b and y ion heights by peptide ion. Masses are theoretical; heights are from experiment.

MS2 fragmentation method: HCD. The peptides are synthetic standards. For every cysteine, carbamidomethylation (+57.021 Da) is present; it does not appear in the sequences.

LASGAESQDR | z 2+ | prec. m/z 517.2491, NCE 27
Masse 175.12, Int. 40 <y1>
Masse 185.13, Int. 430 <b2>
Masse 272.16, Int. 50 <b3>
Masse 329.18, Int. 20 <b4>
Masse 400.22, Int. 40 <b5>
Masse 425.19, Int. 230 <y8 2+>
Masse 460.71, Int. 40 <y9 2+>
Masse 505.24, Int. 160 <y4>
Masse 634.28, Int. 300 <y5>
Masse 705.32, Int. 150 <y6>
Masse 762.34, Int. 230 <y7>
Masse 849.37, Int. 1000 <y8>
Masse 920.41, Int. 220 <y9>

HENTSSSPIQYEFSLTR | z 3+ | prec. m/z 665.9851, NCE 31
Masse 175.12, Int. 140 <y1>
Masse 267.11, Int. 130 <b2>
Masse 276.17, Int. 120 <y2>
Masse 285.12, Int. 80 <b5 2+>
Masse 372.15, Int. 30 <b7 2+>
Masse 381.15, Int. 40 <b3>
Masse 389.25, Int. 110 <y3>
Masse 420.68, Int. 140 <b8 2+>
Masse 476.28, Int. 320 <y4>
Masse 477.22, Int. 50 <b9 2+>
Masse 482.20, Int. 90 <b4>
Masse 541.25, Int. 50 <b10 2+>
Masse 569.23, Int. 110 <b5>
Masse 578.80, Int. 10 <y9 2+>
Masse 622.78, Int. 40 <b11 2+>
Masse 623.35, Int. 670 <y5>
Masse 627.33, Int. 60 <y10 2+>
Masse 656.26, Int. 70 <b6>
Masse 670.85, Int. 10 <y11 2+>
Masse 743.30, Int. 670 <b7>
Masse 752.39, Int. 530 <y6>
Masse 915.46, Int. 1000 <y7>
Masse 953.43, Int. 280 <b9>
Masse 1043.52, Int. 690 <y8>
Masse 1081.49, Int. 170 <b10>
Masse 1156.60, Int. 90 <y9>
Masse 1244.55, Int. 20 <b11>
Masse 1253.65, Int. 40 <y10>

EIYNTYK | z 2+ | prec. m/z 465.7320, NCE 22
Masse 147.11, Int. 180 <y1>
Masse 243.13, Int. 90 <b2>
Masse 310.18, Int. 160 <y2>
Masse 344.67, Int. 590 <y5 2+>
Masse 401.21, Int. 40 <y6 2+>
Masse 411.22, Int. 310 <y3>
Masse 525.27, Int. 660 <y4>
Masse 688.33, Int. 1000 <y5>
Masse 801.41, Int. 20 <y6>

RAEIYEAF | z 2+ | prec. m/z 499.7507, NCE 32
Masse 166.09, Int. 740 <y1>
Masse 228.15, Int. 10 <b2>
Masse 237.12, Int. 200 <y2>
Masse 357.19, Int. 80 <b3>
Masse 470.27, Int. 270 <b4>
Masse 633.34, Int. 350 <b5>
Masse 762.38, Int. 1000 <b6>
Masse 833.42, Int. 430 <b7>

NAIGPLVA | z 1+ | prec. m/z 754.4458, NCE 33
Masse 186.09, Int. 830 <b2>
Masse 189.12, Int. 360 <y2>
Masse 299.17, Int. 810 <b3>
Masse 302.21, Int. 80 <y3>
Masse 356.19, Int. 170 <b4>
Masse 399.26, Int. 1000 <y4>
Masse 453.25, Int. 90 <b5>
Masse 456.28, Int. 430 <y5>
Masse 566.33, Int. 160 <b6>
Masse 569.37, Int. 180 <y6>
Masse 665.40, Int. 170 <b7>

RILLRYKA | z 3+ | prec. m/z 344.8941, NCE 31
Masse 218.15, Int. 30 <y2>
Masse 270.19, Int. 440 <b2>
Masse 326.73, Int. 1000 <b5 2+>
Masse 381.21, Int. 30 <y3>
Masse 382.24, Int. 10 <y6 2+>
Masse 383.28, Int. 330 <b3>
Masse 408.27, Int. 280 <b6 2+>
Masse 472.31, Int. 310 <b7 2+>
Masse 496.36, Int. 120 <b4>
Masse 537.31, Int. 40 <y4>
Masse 650.40, Int. 80 <y5>
Masse 763.48, Int. 50 <y6>
Masse 876.57, Int. 20 <y7>

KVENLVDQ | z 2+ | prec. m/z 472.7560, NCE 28
Masse 147.08, Int. 534 <y1>
Masse 262.10, Int. 1000 <y2>
Masse 342.21, Int. 34 <b6 2+>
Masse 357.21, Int. 68 <b3>
Masse 361.17, Int. 68 <y3>
Masse 471.26, Int. 114 <b4>
Masse 584.34, Int. 557 <b5>
Masse 683.41, Int. 580 <b6>
Masse 798.44, Int. 557 <b7>

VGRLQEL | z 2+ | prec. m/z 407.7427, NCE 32
Masse 132.10, Int. 630 <y1>
Masse 157.10, Int. 40 <b2>
Masse 261.14, Int. 20 <y2>
Masse 277.67, Int. 80 <b5 2+>
Masse 313.20, Int. 370 <b3>
Masse 342.20, Int. 50 <b6 2+>
Masse 358.21, Int. 10 <y6 2+>
Masse 426.28, Int. 210 <b4>
Masse 554.34, Int. 1000 <b5>
Masse 658.39, Int. 80 <y5>
Masse 683.38, Int. 750 <b6>
Masse 715.41, Int. 990 <y6>

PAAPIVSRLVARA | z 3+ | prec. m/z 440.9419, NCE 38
Masse 169.10, Int. 620 <b2>
Masse 240.13, Int. 160 <b3>
Masse 246.16, Int. 20 <y2>
Masse 317.19, Int. 30 <y3>
Masse 337.19, Int. 10 <b4>
Masse 386.74, Int. 20 <y7 2+>
Masse 416.26, Int. 30 <y4>
Masse 436.28, Int. 90 <y8 2+>
Masse 492.82, Int. 110 <y9 2+>
Masse 529.35, Int. 70 <y5>
Masse 541.35, Int. 1000 <y10 2+>
Masse 576.86, Int. 1000 <y11 2+>
Masse 612.38, Int. 760 <y12 2+>
Masse 772.48, Int. 10 <y7>

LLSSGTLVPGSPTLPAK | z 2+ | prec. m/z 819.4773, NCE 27
Masse 227.18, Int. 60 <b2>
Masse 314.21, Int. 20 <b3>
Masse 315.20, Int. 110 <y3>
Masse 428.29, Int. 10 <y4>
Masse 458.26, Int. 30 <b5>
Masse 559.31, Int. 50 <b6>
Masse 626.39, Int. 70 <y6>
Masse 672.39, Int. 50 <b7>
Masse 713.42, Int. 10 <y7>
Masse 770.44, Int. 20 <y8>
Masse 771.46, Int. 80 <b8>
Masse 867.49, Int. 1000 <y9>
Masse 966.56, Int. 200 <y10>
Masse 1079.65, Int. 80 <y11>
Masse 1180.69, Int. 40 <y12>
Masse 1237.72, Int. 40 <y13>
Masse 1324.75, Int. 30 <y14>
Masse 1411.78, Int. 50 <y15>

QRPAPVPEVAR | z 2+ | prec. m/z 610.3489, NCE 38
Masse 175.12, Int. 300 <y1>
Masse 275.66, Int. 29 <b5 2+>
Masse 285.17, Int. 343 <b2>
Masse 286.16, Int. 43 <y5 2+>
Masse 345.22, Int. 171 <y3>
Masse 384.22, Int. 29 <y7 2+>
Masse 438.24, Int. 43 <b8 2+>
Masse 453.26, Int. 43 <b4>
Masse 546.32, Int. 43 <y10 2+>
Masse 571.32, Int. 200 <y5>
Masse 649.38, Int. 214 <b6>
Masse 767.44, Int. 257 <y7>
Masse 838.48, Int. 71 <y8>
Masse 875.47, Int. 214 <b8>
Masse 935.53, Int. 1000 <y9>
Masse 1045.58, Int. 29 <b10>

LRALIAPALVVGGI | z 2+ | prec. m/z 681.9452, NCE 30
Masse 132.10, Int. 190 <y1>
Masse 189.12, Int. 320 <y2>
Masse 246.14, Int. 330 <y3>
Masse 270.19, Int. 10 <b2>
Masse 345.21, Int. 450 <y4>
Masse 368.25, Int. 150 <b7 2+>
Masse 403.77, Int. 530 <b8 2+>
Masse 444.28, Int. 80 <y5>
Masse 454.31, Int. 30 <b4>
Masse 460.31, Int. 980 <b9 2+>
Masse 509.84, Int. 590 <b10 2+>
Masse 557.37, Int. 20 <y6>
Masse 559.38, Int. 60 <b11 2+>
Masse 567.40, Int. 150 <b5>
Masse 587.89, Int. 60 <b12 2+>
Masse 616.40, Int. 10 <b13 2+>
Masse 638.43, Int. 330 <b6>
Masse 725.46, Int. 70 <y8>
Masse 735.49, Int. 10 <b7>
Masse 796.49, Int. 30 <y9>
Masse 806.52, Int. 560 <b8>
Masse 919.61, Int. 1000 <b9>
Masse 1018.68, Int. 840 <b10>
Masse 1117.75, Int. 190 <b11>
Masse 1174.77, Int. 60 <b12>
Masse 1231.79, Int. 60 <b13>

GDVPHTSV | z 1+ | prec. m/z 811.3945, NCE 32
Masse 272.12, Int. 170 <b3>
Masse 369.18, Int. 110 <b4>
Masse 443.22, Int. 260 <y4>
Masse 506.24, Int. 280 <b5>
Masse 540.28, Int. 1000 <y5>
Masse 607.28, Int. 230 <b6>
Masse 639.35, Int. 180 <y6>
Masse 694.32, Int. 90 <b7>